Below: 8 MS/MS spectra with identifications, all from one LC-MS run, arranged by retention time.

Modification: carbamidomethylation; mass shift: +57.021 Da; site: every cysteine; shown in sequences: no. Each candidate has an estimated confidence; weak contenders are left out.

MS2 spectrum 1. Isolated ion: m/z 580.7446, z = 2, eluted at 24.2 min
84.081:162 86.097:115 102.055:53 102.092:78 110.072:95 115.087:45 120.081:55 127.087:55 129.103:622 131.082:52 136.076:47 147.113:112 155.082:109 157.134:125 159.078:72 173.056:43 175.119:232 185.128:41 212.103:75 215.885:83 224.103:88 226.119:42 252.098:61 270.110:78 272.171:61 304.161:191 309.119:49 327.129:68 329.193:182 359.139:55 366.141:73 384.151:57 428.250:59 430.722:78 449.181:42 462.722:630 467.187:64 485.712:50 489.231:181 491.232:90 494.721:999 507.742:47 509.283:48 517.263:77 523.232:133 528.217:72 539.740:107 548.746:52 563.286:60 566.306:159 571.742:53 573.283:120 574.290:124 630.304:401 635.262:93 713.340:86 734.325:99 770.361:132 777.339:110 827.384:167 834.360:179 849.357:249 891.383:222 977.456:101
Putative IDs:
* DGPGGM[Oxidation]GPM[Oxidation]GPR, probability 99%
Matched peaks:
84.081 162 none
86.097 115 none
102.055 53 none
102.092 78 none
110.072 95 none
115.087 45 none
120.081 55 none
127.087 55 none
129.103 622 none
131.082 52 none
136.076 47 none
147.113 112 none
155.082 109 none
157.134 125 none
159.078 72 none
173.056 43 b2+
175.119 232 y1+
185.128 41 none
212.103 75 internal-GPG
215.885 83 none
224.103 88 none
226.119 42 none
252.098 61 b3-H2O+
270.110 78 b3+
272.171 61 y2+
304.161 191 none
309.119 49 b4-H2O+
327.129 68 b4+
329.193 182 y3+
359.139 55 internal-PGGM[Oxidation]
366.141 73 b5-H2O+
384.151 57 b5+
428.250 59 none
430.722 78 none
449.181 42 none
462.722 630 y10-CH4SO++
467.187 64 b6-CH4SO+
485.712 50 none
489.231 181 none
491.232 90 y11-CH4SO++
494.721 999 y10++
507.742 47 none
509.283 48 y5-CH4SO+
517.263 77 none
523.232 133 y11++
528.217 72 none
539.740 107 none
548.746 52 precursor-CH4SO++
563.286 60 none
566.306 159 y6-CH4SO+
571.742 53 precursor-H2O++
573.283 120 y5+
574.290 124 none
630.304 401 y6+
635.262 93 none
713.340 86 y7-CH4SO+
734.325 99 none
770.361 132 y8-CH4SO+
777.339 110 y7+
827.384 167 y9-CH4SO+
834.360 179 y8+
849.357 249 none
891.383 222 y9+
977.456 101 none

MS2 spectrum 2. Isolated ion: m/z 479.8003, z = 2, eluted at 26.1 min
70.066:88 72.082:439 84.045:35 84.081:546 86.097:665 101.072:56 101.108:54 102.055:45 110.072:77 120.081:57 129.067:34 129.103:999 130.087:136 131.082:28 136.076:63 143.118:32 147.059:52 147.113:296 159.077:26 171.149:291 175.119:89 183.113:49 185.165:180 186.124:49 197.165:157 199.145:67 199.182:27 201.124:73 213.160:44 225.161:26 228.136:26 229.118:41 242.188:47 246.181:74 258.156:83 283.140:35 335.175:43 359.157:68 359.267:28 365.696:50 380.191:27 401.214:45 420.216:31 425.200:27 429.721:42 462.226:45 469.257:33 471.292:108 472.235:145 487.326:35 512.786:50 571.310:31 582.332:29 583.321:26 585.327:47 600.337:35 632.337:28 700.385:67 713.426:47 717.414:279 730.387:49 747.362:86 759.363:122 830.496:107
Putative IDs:
* KITEQLVK, probability 99%
Matched peaks:
70.066 88 none
72.082 439 imm V
84.045 35 imm E-H2O
84.081 546 imm K-NH3
86.097 665 imm L/I
101.072 56 imm Q
101.108 54 a1+
102.055 45 imm E
110.072 77 none
120.081 57 none
129.067 34 none
129.103 999 y1-H2O+
130.087 136 y1-NH3+
131.082 28 none
136.076 63 none
143.118 32 none
147.059 52 none
147.113 296 y1+
159.077 26 none
171.149 291 none
175.119 89 none
183.113 49 none
185.165 180 none
186.124 49 none
197.165 157 none
199.145 67 none
199.182 27 none
201.124 73 none
213.160 44 none
225.161 26 b2-NH3+
228.136 26 none
229.118 41 none
242.188 47 b2+
246.181 74 y2+
258.156 83 none
283.140 35 none
335.175 43 none
359.157 68 internal-TEQ
359.267 28 y3+
365.696 50 none
380.191 27 none
401.214 45 none
420.216 31 none
425.200 27 none
429.721 42 none
462.226 45 none
469.257 33 none
471.292 108 precursor-NH3++
472.235 145 none
487.326 35 y4+
512.786 50 none
571.310 31 none
582.332 29 b5-H2O+
583.321 26 none
585.327 47 none
600.337 35 b5+
632.337 28 none
700.385 67 y6-NH3+
713.426 47 b6+
717.414 279 y6+
730.387 49 none
747.362 86 none
759.363 122 none
830.496 107 y7+

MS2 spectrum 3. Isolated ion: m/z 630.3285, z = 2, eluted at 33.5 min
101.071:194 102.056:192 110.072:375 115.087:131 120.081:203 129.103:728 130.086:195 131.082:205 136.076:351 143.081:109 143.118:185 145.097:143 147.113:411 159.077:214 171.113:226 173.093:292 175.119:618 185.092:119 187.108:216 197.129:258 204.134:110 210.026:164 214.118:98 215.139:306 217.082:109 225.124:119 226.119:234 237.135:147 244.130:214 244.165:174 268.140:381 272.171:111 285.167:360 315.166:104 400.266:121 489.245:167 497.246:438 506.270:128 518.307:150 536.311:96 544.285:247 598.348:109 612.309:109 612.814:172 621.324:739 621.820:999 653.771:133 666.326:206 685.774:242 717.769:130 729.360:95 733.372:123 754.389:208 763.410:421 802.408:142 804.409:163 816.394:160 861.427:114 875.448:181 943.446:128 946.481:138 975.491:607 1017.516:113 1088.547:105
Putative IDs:
* QRPDGTVPSFR, probability 90%
Matched peaks:
101.071 194 a1+
102.056 192 none
110.072 375 none
115.087 131 none
120.081 203 imm F
129.103 728 none
130.086 195 none
131.082 205 none
136.076 351 none
143.081 109 none
143.118 185 none
145.097 143 none
147.113 411 none
159.077 214 none
171.113 226 none
173.093 292 none
175.119 618 y1+
185.092 119 none
187.108 216 none
197.129 258 none
204.134 110 none
210.026 164 none
214.118 98 none
215.139 306 none
217.082 109 none
225.124 119 none
226.119 234 none
237.135 147 none
244.130 214 none
244.165 174 none
268.140 381 b2-NH3+
272.171 111 none
285.167 360 b2+
315.166 104 none
400.266 121 none
489.245 167 y4-NH3+
497.246 438 b4+
506.270 128 y4+
518.307 150 none
536.311 96 none
544.285 247 none
598.348 109 none
612.309 109 none
612.814 172 none
621.324 739 precursor-H2O++
621.820 999 precursor-NH3++
653.771 133 none
666.326 206 none
685.774 242 none
717.769 130 none
729.360 95 none
733.372 123 none
754.389 208 b7+
763.410 421 y7+
802.408 142 none
804.409 163 none
816.394 160 none
861.427 114 none
875.448 181 none
943.446 128 none
946.481 138 none
975.491 607 y9+
1017.516 113 none
1088.547 105 none

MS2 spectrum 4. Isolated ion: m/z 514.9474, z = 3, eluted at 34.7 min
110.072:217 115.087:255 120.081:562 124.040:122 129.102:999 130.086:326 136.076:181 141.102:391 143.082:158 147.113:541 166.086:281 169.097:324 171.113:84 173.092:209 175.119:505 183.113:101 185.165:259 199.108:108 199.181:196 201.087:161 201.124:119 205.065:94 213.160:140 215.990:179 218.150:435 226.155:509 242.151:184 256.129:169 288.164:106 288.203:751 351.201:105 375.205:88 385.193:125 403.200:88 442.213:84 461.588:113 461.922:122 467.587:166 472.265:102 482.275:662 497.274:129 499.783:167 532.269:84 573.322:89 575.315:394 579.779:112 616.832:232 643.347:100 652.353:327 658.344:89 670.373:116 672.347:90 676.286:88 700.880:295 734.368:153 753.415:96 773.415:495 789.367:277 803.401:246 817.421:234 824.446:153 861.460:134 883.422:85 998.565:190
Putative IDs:
* AAPASFPKPTPTTTR, probability 99%
Matched peaks:
110.072 217 none
115.087 255 a2+
120.081 562 imm F
124.040 122 none
129.102 999 none
130.086 326 none
136.076 181 none
141.102 391 none
143.082 158 b2+
147.113 541 none
166.086 281 none
169.097 324 none
171.113 84 none
173.092 209 none
175.119 505 y1+
183.113 101 none
185.165 259 none
199.108 108 none
199.181 196 none
201.087 161 none
201.124 119 none
205.065 94 none
213.160 140 none
215.990 179 none
218.150 435 none
226.155 509 none
242.151 184 none
256.129 169 internal-PAS
288.164 106 y5++
288.203 751 none
351.201 105 none
375.205 88 none
385.193 125 none
403.200 88 internal-PASF
442.213 84 none
461.588 113 none
461.922 122 none
467.587 166 y13+++
472.265 102 none
482.275 662 none
497.274 129 none
499.783 167 y9++
532.269 84 none
573.322 89 y10++
575.315 394 y5+
579.779 112 none
616.832 232 y11++
643.347 100 y12-H2O++
652.353 327 y12++
658.344 89 y6-H2O+
670.373 116 none
672.347 90 none
676.286 88 none
700.880 295 y13++
734.368 153 none
753.415 96 none
773.415 495 y7+
789.367 277 none
803.401 246 none
817.421 234 none
824.446 153 none
861.460 134 none
883.422 85 none
998.565 190 y9+

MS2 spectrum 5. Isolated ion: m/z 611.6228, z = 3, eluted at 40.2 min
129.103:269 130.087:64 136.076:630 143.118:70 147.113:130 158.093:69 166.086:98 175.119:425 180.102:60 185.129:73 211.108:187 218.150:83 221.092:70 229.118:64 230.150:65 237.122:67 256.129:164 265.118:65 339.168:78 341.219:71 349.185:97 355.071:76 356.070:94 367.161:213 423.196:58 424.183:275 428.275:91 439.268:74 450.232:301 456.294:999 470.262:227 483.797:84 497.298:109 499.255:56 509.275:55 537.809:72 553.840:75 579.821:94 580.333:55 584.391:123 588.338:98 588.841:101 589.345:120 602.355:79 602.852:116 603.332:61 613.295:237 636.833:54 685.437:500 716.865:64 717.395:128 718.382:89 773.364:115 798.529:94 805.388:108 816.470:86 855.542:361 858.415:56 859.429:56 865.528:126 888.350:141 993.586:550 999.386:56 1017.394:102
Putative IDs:
* KLLSM[Oxidation]AGVEDCYTSSR, probability 99%
Matched peaks:
129.103 269 none
130.087 64 none
136.076 630 imm Y
143.118 70 none
147.113 130 none
158.093 69 y1-NH3+
166.086 98 none
175.119 425 y1+
180.102 60 none
185.129 73 none
211.108 187 none
218.150 83 none
221.092 70 none
229.118 64 none
230.150 65 none
237.122 67 none
256.129 164 none
265.118 65 none
339.168 78 none
341.219 71 none
349.185 97 y3+
355.071 76 none
356.070 94 none
367.161 213 none
423.196 58 none
424.183 275 none
428.275 91 none
439.268 74 none
450.232 301 y4+
456.294 999 none
470.262 227 none
483.797 84 none
497.298 109 none
499.255 56 none
509.275 55 none
537.809 72 none
553.840 75 none
579.821 94 none
580.333 55 none
584.391 123 none
588.338 98 none
588.841 101 none
589.345 120 b5+
602.355 79 none
602.852 116 none
603.332 61 none
613.295 237 y5+
636.833 54 none
685.437 500 none
716.865 64 none
717.395 128 b7+
718.382 89 none
773.364 115 none
798.529 94 none
805.388 108 none
816.470 86 b8+
855.542 361 none
858.415 56 none
859.429 56 none
865.528 126 none
888.350 141 y7+
993.586 550 none
999.386 56 y8-H2O+
1017.394 102 y8+

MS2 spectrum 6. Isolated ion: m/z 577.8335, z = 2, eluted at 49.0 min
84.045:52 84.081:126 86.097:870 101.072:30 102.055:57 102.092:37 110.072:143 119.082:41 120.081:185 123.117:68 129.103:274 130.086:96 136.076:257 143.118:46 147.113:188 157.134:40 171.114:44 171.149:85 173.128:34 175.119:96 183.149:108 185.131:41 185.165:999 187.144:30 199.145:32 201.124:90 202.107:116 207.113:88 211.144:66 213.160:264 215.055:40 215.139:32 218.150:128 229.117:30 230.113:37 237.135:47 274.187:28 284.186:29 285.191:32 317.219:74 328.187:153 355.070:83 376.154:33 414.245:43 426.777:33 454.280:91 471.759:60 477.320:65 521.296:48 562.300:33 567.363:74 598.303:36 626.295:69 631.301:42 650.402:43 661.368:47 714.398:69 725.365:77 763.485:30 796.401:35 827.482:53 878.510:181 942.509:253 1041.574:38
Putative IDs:
* LVDLM[Oxidation]LHVAK, probability 99%
Matched peaks:
84.045 52 none
84.081 126 imm K-NH3
86.097 870 imm L/I
101.072 30 none
102.055 57 none
102.092 37 none
110.072 143 imm H
119.082 41 none
120.081 185 none
123.117 68 none
129.103 274 y1-H2O+
130.086 96 y1-NH3+
136.076 257 none
143.118 46 internal-VA-CO
147.113 188 y1+
157.134 40 none
171.114 44 internal-VA
171.149 85 none
173.128 34 none
175.119 96 none
183.149 108 none
185.131 41 none
185.165 999 a2+
187.144 30 none
199.145 32 none
201.124 90 y2-NH3+
202.107 116 none
207.113 88 none
211.144 66 none
213.160 264 b2+
215.055 40 none
215.139 32 none
218.150 128 y2+
229.117 30 internal-DL
230.113 37 none
237.135 47 internal-HV
274.187 28 none
284.186 29 y5++
285.191 32 none
317.219 74 y3+
328.187 153 b3+
355.070 83 none
376.154 33 internal-DLM[Oxidation]
414.245 43 y7++
426.777 33 none
454.280 91 y4+
471.759 60 y8++
477.320 65 none
521.296 48 y9++
562.300 33 none
567.363 74 y5+
598.303 36 none
626.295 69 none
631.301 42 none
650.402 43 y6-CH4SO+
661.368 47 none
714.398 69 y6+
725.365 77 none
763.485 30 y7-CH4SO+
796.401 35 none
827.482 53 y7+
878.510 181 y8-CH4SO+
942.509 253 y8+
1041.574 38 y9+

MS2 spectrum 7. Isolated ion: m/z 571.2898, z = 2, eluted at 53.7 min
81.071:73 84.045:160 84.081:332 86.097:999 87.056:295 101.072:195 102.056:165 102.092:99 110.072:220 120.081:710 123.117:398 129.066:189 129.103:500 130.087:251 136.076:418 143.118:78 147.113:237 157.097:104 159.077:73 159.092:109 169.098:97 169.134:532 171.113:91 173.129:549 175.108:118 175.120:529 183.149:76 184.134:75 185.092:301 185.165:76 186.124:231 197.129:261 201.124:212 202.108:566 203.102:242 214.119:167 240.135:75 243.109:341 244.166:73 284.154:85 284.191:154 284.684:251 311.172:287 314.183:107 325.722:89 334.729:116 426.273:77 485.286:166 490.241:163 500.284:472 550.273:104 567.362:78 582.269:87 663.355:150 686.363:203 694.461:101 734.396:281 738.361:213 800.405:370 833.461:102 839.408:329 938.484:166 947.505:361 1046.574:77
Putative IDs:
* GANVNWPLDR, probability 99%
Matched peaks:
81.071 73 none
84.045 160 none
84.081 332 none
86.097 999 imm L/I
87.056 295 imm N
101.072 195 a2+
102.056 165 none
102.092 99 none
110.072 220 none
120.081 710 none
123.117 398 none
129.066 189 b2+
129.103 500 none
130.087 251 none
136.076 418 none
143.118 78 none
147.113 237 none
157.097 104 none
159.077 73 none
159.092 109 imm W
169.098 97 none
169.134 532 none
171.113 91 none
173.129 549 none
175.108 118 none
175.120 529 y1+
183.149 76 none
184.134 75 none
185.092 301 none
185.165 76 none
186.124 231 none
197.129 261 none
201.124 212 none
202.108 566 none
203.102 242 none
214.119 167 none
240.135 75 none
243.109 341 b3+
244.166 73 none
284.154 85 none
284.191 154 none
284.684 251 none
311.172 287 none
314.183 107 none
325.722 89 none
334.729 116 none
426.273 77 none
485.286 166 none
490.241 163 none
500.284 472 y4+
550.273 104 none
567.362 78 none
582.269 87 none
663.355 150 none
686.363 203 y5+
694.461 101 none
734.396 281 none
738.361 213 none
800.405 370 y6+
833.461 102 none
839.408 329 none
938.484 166 none
947.505 361 none
1046.574 77 none

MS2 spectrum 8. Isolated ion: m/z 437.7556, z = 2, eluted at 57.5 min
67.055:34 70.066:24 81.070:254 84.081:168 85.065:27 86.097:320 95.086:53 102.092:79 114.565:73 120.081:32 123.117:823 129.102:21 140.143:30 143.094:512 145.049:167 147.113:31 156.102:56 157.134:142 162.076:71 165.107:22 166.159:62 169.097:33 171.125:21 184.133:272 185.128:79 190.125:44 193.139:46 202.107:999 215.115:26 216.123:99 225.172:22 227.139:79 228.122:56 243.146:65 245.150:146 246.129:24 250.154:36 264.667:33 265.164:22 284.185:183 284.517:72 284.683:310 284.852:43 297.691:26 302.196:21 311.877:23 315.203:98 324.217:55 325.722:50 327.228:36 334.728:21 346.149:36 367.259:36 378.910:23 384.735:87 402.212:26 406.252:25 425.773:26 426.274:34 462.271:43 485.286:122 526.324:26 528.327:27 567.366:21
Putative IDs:
* LALDFPAK, probability 90%
Matched peaks:
67.055 34 none
70.066 24 imm P
81.070 254 none
84.081 168 imm K-NH3
85.065 27 none
86.097 320 imm L/I
95.086 53 none
102.092 79 none
114.565 73 none
120.081 32 imm F
123.117 823 none
129.102 21 y1-H2O+
140.143 30 none
143.094 512 none
145.049 167 none
147.113 31 y1+
156.102 56 none
157.134 142 a2+
162.076 71 none
165.107 22 none
166.159 62 none
169.097 33 none
171.125 21 none
184.133 272 none
185.128 79 b2+
190.125 44 none
193.139 46 none
202.107 999 none
215.115 26 none
216.123 99 none
225.172 22 none
227.139 79 none
228.122 56 none
243.146 65 none
245.150 146 none
246.129 24 none
250.154 36 none
264.667 33 none
265.164 22 none
284.185 183 none
284.517 72 none
284.683 310 none
284.852 43 none
297.691 26 none
302.196 21 none
311.877 23 none
315.203 98 y3+
324.217 55 none
325.722 50 none
327.228 36 none
334.728 21 none
346.149 36 none
367.259 36 none
378.910 23 none
384.735 87 none
402.212 26 none
406.252 25 none
425.773 26 none
426.274 34 none
462.271 43 y4+
485.286 122 none
526.324 26 none
528.327 27 none
567.366 21 none

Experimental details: Taxon: Ectocarpus siliculosus. The study surveys histone post-translational modifications in the brown alga Ectocarpus by mass spectrometry of gel-purified histones. It combines this census with ChIP-seq and RNA-seq of sporophyte and gametophyte generations to relate histone marks to generation-biased gene expression. The deposited runs are identification runs. The sample: strain: Ec32; material: histones from isolated nuclei; extract: acid-extracted histones, SDS-PAGE gel band, protease digest. The protease here was trypsin. MS instrument: Q Exactive HF-X | fragmentation: HCD.